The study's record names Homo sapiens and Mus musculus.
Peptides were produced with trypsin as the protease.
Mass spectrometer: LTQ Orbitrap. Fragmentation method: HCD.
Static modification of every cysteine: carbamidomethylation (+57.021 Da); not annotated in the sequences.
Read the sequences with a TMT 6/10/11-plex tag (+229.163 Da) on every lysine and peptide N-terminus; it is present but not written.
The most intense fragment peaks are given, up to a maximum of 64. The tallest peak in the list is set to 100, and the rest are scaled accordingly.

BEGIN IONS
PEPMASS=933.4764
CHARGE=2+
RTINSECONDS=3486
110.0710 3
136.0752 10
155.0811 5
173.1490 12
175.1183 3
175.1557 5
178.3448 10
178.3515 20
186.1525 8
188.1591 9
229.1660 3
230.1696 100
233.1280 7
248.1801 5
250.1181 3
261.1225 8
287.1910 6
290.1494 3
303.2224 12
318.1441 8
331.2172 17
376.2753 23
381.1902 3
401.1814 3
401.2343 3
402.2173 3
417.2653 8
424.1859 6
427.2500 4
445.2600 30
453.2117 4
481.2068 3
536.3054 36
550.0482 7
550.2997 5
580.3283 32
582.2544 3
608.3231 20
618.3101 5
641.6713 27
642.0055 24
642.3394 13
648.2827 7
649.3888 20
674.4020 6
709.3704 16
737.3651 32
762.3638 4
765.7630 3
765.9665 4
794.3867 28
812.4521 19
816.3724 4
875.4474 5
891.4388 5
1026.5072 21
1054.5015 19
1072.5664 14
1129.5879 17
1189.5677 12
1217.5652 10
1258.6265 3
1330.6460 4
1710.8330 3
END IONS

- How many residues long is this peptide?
  It contains 11 residues.

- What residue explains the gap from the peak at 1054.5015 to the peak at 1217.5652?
  Peak-to-peak difference 163.0637; matches tyrosine (Y), residue mass 163.0633.

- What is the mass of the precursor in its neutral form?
  Evaluating 2 × (m/z − 1.00728) gives 1864.938 Da.

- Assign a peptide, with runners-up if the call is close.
  TNYEGPYYICK
Estimated probability: 0.99

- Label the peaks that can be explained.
  376.2753 y1; 536.3054 y2; 649.3888 y3; 812.4521 y4; 1072.5664 y6; 1129.5879 y7; 1258.6265 y8; 331.2172 b1; 445.2600 b2; 608.3231 b3; 737.3651 b4; 794.3867 b5; 891.4388 b6; 1054.5015 b7; 1217.5652 b8; 1330.6460 b9; 427.2500 b2-H2O; 303.2224 a1; 417.2653 a2; 580.3283 a3; 709.3704 a4; 1026.5072 a7; 1189.5677 a8; 155.0811 internal GP; 233.1280 internal PY-CO; 261.1225 internal PY; 318.1441 internal GPY; 424.1859 internal PYY; 481.2068 internal GPYY; 136.0752 imm(Y); 230.1696 cleaved tag